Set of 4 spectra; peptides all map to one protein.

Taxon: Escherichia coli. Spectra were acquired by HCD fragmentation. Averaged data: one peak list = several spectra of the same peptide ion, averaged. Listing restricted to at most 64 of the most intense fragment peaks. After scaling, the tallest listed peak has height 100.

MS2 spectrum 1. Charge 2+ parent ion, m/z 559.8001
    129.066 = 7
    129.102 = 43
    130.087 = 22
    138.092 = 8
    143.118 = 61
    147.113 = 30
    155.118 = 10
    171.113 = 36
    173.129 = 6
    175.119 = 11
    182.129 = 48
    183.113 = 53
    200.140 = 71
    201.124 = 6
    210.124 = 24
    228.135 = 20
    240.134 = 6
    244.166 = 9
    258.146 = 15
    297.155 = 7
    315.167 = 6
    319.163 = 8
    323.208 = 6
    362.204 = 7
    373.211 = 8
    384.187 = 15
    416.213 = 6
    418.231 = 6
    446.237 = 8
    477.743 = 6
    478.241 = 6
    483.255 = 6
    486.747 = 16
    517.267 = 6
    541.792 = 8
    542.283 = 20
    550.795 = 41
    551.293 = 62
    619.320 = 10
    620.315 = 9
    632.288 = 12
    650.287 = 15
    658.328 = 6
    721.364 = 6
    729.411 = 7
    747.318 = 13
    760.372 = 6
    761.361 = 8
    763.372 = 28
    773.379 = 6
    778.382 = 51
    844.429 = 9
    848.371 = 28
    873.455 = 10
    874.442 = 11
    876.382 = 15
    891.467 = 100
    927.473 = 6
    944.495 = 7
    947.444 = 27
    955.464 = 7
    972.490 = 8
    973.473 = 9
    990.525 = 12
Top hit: QVLGTHVSQK + a sodium ion in place of a proton (+21.982 Da) (site open)
Est. probability: 99%
What each peak is:
    129.066 = 7 [none]
    129.102 = 43 [none]
    130.087 = 22 [none]
    138.092 = 8 [none]
    143.118 = 61 [internal-LG-CO]
    147.113 = 30 [none]
    155.118 = 10 [none]
    171.113 = 36 [internal-LG]
    173.129 = 6 [none]
    175.119 = 11 [none]
    182.129 = 48 [none]
    183.113 = 53 [none]
    200.140 = 71 [a2+]
    201.124 = 6 [none]
    210.124 = 24 [b2-H2O+]
    228.135 = 20 [b2+]
    240.134 = 6 [none]
    244.166 = 9 [none]
    258.146 = 15 [none]
    297.155 = 7 [y2+]
    315.167 = 6 [internal-VSQ]
    319.163 = 8 [none]
    323.208 = 6 [b3-H2O+]
    362.204 = 7 [none]
    373.211 = 8 [none]
    384.187 = 15 [y3+]
    416.213 = 6 [none]
    418.231 = 6 [none]
    446.237 = 8 [y8++]
    477.743 = 6 [none]
    478.241 = 6 [none]
    483.255 = 6 [y4+]
    486.747 = 16 [none]
    517.267 = 6 [none]
    541.792 = 8 [none]
    542.283 = 20 [none]
    550.795 = 41 [p-H2O++]
    551.293 = 62 [p-NH3++]
    619.320 = 10 [b6-NH3+]
    620.315 = 9 [y5+]
    632.288 = 12 [none]
    650.287 = 15 [none]
    658.328 = 6 [none]
    721.364 = 6 [y6+]
    729.411 = 7 [none]
    747.318 = 13 [none]
    760.372 = 6 [y7-H2O+]
    761.361 = 8 [y7-NH3+]
    763.372 = 28 [none]
    773.379 = 6 [none]
    778.382 = 51 [y7+]
    844.429 = 9 [none]
    848.371 = 28 [none]
    873.455 = 10 [y8-H2O+]
    874.442 = 11 [y8-NH3+]
    876.382 = 15 [none]
    891.467 = 100 [y8+]
    927.473 = 6 [none]
    944.495 = 7 [none]
    947.444 = 27 [none]
    955.464 = 7 [none]
    972.490 = 8 [none]
    973.473 = 9 [none]
    990.525 = 12 [y9+]

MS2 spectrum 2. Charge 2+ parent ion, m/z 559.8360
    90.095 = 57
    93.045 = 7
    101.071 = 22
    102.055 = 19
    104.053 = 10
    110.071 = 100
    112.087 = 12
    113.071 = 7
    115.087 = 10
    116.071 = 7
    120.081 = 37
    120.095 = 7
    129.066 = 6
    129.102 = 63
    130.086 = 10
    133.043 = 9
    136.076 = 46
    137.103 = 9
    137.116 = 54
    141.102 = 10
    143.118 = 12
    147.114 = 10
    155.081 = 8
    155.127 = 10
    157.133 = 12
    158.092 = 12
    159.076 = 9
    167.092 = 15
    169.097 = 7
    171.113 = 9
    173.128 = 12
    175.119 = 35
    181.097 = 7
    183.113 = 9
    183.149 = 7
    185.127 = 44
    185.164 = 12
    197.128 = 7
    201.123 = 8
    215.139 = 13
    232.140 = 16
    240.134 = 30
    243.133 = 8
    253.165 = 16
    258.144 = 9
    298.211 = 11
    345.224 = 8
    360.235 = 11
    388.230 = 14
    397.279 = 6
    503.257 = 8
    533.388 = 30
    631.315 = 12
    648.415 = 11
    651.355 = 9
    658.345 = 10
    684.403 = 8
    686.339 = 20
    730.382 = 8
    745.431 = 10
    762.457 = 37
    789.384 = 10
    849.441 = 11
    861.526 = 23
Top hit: GSLVNDK[Label:13C(6)15N(2)]VLR[Label:13C(6)15N(4)]
Est. probability: 99%
What each peak is:
    90.095 = 57 [none]
    93.045 = 7 [none]
    101.071 = 22 [none]
    102.055 = 19 [none]
    104.053 = 10 [none]
    110.071 = 100 [none]
    112.087 = 12 [none]
    113.071 = 7 [none]
    115.087 = 10 [none]
    116.071 = 7 [none]
    120.081 = 37 [none]
    120.095 = 7 [none]
    129.066 = 6 [none]
    129.102 = 63 [none]
    130.086 = 10 [none]
    133.043 = 9 [none]
    136.076 = 46 [none]
    137.103 = 9 [none]
    137.116 = 54 [none]
    141.102 = 10 [none]
    143.118 = 12 [none]
    147.114 = 10 [none]
    155.081 = 8 [none]
    155.127 = 10 [none]
    157.133 = 12 [none]
    158.092 = 12 [none]
    159.076 = 9 [none]
    167.092 = 15 [none]
    169.097 = 7 [none]
    171.113 = 9 [none]
    173.128 = 12 [none]
    175.119 = 35 [none]
    181.097 = 7 [none]
    183.113 = 9 [none]
    183.149 = 7 [none]
    185.127 = 44 [y1+]
    185.164 = 12 [none]
    197.128 = 7 [none]
    201.123 = 8 [none]
    215.139 = 13 [none]
    232.140 = 16 [none]
    240.134 = 30 [b3-H2O+]
    243.133 = 8 [none]
    253.165 = 16 [none]
    258.144 = 9 [b3+]
    298.211 = 11 [y2+]
    345.224 = 8 [none]
    360.235 = 11 [none]
    388.230 = 14 [none]
    397.279 = 6 [y3+]
    503.257 = 8 [none]
    533.388 = 30 [y4+]
    631.315 = 12 [none]
    648.415 = 11 [y5+]
    651.355 = 9 [none]
    658.345 = 10 [none]
    684.403 = 8 [none]
    686.339 = 20 [none]
    730.382 = 8 [none]
    745.431 = 10 [y6-NH3+]
    762.457 = 37 [y6+]
    789.384 = 10 [none]
    849.441 = 11 [none]
    861.526 = 23 [y7+]

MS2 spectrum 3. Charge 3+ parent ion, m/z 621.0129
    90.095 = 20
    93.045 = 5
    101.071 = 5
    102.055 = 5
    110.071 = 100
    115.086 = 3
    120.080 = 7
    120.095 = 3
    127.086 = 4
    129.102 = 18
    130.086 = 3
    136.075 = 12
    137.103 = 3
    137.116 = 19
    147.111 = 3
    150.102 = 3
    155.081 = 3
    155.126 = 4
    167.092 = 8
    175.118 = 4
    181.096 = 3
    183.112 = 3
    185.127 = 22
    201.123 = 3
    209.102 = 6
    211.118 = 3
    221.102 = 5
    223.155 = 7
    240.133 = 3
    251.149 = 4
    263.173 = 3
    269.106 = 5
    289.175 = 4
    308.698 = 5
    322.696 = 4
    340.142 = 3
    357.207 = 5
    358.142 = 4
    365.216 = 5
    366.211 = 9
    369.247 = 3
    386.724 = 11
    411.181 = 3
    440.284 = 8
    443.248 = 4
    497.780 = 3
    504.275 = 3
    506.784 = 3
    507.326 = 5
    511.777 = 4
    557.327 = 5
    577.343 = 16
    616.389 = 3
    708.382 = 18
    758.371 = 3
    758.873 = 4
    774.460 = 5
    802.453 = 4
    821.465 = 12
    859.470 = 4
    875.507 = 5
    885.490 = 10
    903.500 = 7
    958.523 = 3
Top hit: IR[Label:13C(6)15N(4)]LNHSATHLMHAALR[Label:13C(6)15N(4)]
Est. probability: 99%
What each peak is:
    90.095 = 20 [none]
    93.045 = 5 [none]
    101.071 = 5 [none]
    102.055 = 5 [none]
    110.071 = 100 [imm H]
    115.086 = 3 [none]
    120.080 = 7 [none]
    120.095 = 3 [none]
    127.086 = 4 [none]
    129.102 = 18 [none]
    130.086 = 3 [none]
    136.075 = 12 [none]
    137.103 = 3 [none]
    137.116 = 19 [none]
    147.111 = 3 [none]
    150.102 = 3 [none]
    155.081 = 3 [none]
    155.126 = 4 [none]
    167.092 = 8 [none]
    175.118 = 4 [none]
    181.096 = 3 [none]
    183.112 = 3 [none]
    185.127 = 22 [y1+]
    201.123 = 3 [none]
    209.102 = 6 [internal-HA]
    211.118 = 3 [none]
    221.102 = 5 [none]
    223.155 = 7 [internal-HL-CO]
    240.133 = 3 [none]
    251.149 = 4 [internal-HL]
    263.173 = 3 [b2-NH3+]
    269.106 = 5 [internal-MH]
    289.175 = 4 [y5++]
    308.698 = 5 [none]
    322.696 = 4 [b5++]
    340.142 = 3 [internal-MHA]
    357.207 = 5 [b6-H2O++]
    358.142 = 4 [none]
    365.216 = 5 [none]
    366.211 = 9 [b6++]
    369.247 = 3 [y3+]
    386.724 = 11 [none]
    411.181 = 3 [internal-MHAA]
    440.284 = 8 [y4+]
    443.248 = 4 [b8-H2O++]
    497.780 = 3 [none]
    504.275 = 3 [none]
    506.784 = 3 [none]
    507.326 = 5 [b4+]
    511.777 = 4 [b9-H2O++]
    557.327 = 5 [none]
    577.343 = 16 [y5+]
    616.389 = 3 [none]
    708.382 = 18 [y6+]
    758.371 = 3 [none]
    758.873 = 4 [none]
    774.460 = 5 [a7+]
    802.453 = 4 [b7+]
    821.465 = 12 [y7+]
    859.470 = 4 [none]
    875.507 = 5 [a8+]
    885.490 = 10 [b8-H2O+]
    903.500 = 7 [b8+]
    958.523 = 3 [y8+]

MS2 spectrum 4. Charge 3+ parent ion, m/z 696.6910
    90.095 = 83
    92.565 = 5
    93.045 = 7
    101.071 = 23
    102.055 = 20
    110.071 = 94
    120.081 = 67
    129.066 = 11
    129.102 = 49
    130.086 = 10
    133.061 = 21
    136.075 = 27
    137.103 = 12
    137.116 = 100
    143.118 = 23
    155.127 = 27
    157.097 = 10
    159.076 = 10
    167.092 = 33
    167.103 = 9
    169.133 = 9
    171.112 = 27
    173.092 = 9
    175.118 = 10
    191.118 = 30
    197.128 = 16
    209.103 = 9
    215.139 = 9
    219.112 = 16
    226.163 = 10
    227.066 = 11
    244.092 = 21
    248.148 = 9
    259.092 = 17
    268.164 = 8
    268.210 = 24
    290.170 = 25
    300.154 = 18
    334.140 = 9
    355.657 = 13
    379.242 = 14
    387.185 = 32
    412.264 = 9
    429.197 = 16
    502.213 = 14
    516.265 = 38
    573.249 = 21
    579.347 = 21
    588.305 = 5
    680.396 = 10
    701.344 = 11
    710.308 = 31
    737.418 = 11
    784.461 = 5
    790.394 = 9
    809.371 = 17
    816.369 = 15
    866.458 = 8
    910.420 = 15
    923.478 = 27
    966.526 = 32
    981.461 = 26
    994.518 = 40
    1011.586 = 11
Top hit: R[Label:13C(6)15N(4)]IEAVTGEGAIATVHADSDR[Label:13C(6)15N(4)]
Est. probability: 99%
What each peak is:
    90.095 = 83 [none]
    92.565 = 5 [none]
    93.045 = 7 [none]
    101.071 = 23 [none]
    102.055 = 20 [imm E]
    110.071 = 94 [imm H]
    120.081 = 67 [none]
    129.066 = 11 [none]
    129.102 = 49 [none]
    130.086 = 10 [none]
    133.061 = 21 [none]
    136.075 = 27 [none]
    137.103 = 12 [none]
    137.116 = 100 [none]
    143.118 = 23 [none]
    155.127 = 27 [none]
    157.097 = 10 [none]
    159.076 = 10 [none]
    167.092 = 33 [none]
    167.103 = 9 [none]
    169.133 = 9 [none]
    171.112 = 27 [none]
    173.092 = 9 [none]
    175.118 = 10 [none]
    191.118 = 30 [none]
    197.128 = 16 [none]
    209.103 = 9 [none]
    215.139 = 9 [none]
    219.112 = 16 [none]
    226.163 = 10 [none]
    227.066 = 11 [none]
    244.092 = 21 [internal-GEG]
    248.148 = 9 [none]
    259.092 = 17 [none]
    268.164 = 8 [none]
    268.210 = 24 [none]
    290.170 = 25 [none]
    300.154 = 18 [y2+]
    334.140 = 9 [none]
    355.657 = 13 [y6++]
    379.242 = 14 [none]
    387.185 = 32 [y3+]
    412.264 = 9 [none]
    429.197 = 16 [none]
    502.213 = 14 [y4+]
    516.265 = 38 [none]
    573.249 = 21 [y5+]
    579.347 = 21 [b5+]
    588.305 = 5 [none]
    680.396 = 10 [b6+]
    701.344 = 11 [none]
    710.308 = 31 [y6+]
    737.418 = 11 [b7+]
    784.461 = 5 [none]
    790.394 = 9 [none]
    809.371 = 17 [y7+]
    816.369 = 15 [none]
    866.458 = 8 [b8+]
    910.420 = 15 [y8+]
    923.478 = 27 [b9+]
    966.526 = 32 [a10+]
    981.461 = 26 [y9+]
    994.518 = 40 [b10+]
    1011.586 = 11 [none]

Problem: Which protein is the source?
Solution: Alanine--tRNA ligase (alaS, P00957).

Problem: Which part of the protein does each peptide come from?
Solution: IRLNHSATHLMHAALR (560-575), QVLGTHVSQK (576-585), GSLVNDKVLR (586-595), RIEAVTGEGAIATVHADSDR (694-713).

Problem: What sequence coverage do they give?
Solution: Residue count: 56 covered of 876 total (6%).